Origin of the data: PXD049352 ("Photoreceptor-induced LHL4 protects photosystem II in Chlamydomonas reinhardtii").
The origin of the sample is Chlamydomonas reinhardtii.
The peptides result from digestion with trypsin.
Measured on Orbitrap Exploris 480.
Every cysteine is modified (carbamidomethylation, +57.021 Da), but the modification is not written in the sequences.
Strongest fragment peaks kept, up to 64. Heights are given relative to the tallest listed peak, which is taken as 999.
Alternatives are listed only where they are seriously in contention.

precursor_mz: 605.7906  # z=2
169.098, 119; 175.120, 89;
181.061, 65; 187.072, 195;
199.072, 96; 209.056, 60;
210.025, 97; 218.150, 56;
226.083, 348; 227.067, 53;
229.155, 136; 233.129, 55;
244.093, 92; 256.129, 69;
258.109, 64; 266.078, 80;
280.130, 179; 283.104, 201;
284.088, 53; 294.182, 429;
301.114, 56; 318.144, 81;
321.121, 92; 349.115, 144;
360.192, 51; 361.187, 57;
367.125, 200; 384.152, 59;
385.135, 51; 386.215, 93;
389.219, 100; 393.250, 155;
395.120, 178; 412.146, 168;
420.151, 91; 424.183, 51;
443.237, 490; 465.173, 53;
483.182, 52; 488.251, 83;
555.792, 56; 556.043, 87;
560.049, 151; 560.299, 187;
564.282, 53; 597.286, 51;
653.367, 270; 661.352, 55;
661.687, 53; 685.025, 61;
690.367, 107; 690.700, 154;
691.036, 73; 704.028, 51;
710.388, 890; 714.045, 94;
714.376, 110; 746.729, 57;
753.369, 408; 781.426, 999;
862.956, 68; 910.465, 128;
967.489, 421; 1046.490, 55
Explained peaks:
294.182	y2
393.250	y3
653.367	y5
710.388	y6
781.426	y7
910.465	y8
967.489	y9
244.093	b2
301.114	b3
226.083	b2-H2O
227.067	b2-NH3
283.104	b3-H2O
284.088	b3-NH3
412.146	b4-H2O
483.182	b5-H2O
187.072	int. GE
258.109	int. GEA
318.144	int. GPY
360.192	int. PYV
First choice: ENGEAGPYVFK
Probability correct: 0.99
Error: +0.0 ppm
Cleavages seen: 7 of 10
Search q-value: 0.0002
Protein: Long-chain-fatty-acid--CoA ligase (CHLRE_13g566650v5, A0A2K3CZB0)
Organism: Chlamydomonas reinhardtii
Observed mass: 1209.567 Da
Order taken from the database: E1-N2, P7-Y8, F10-K11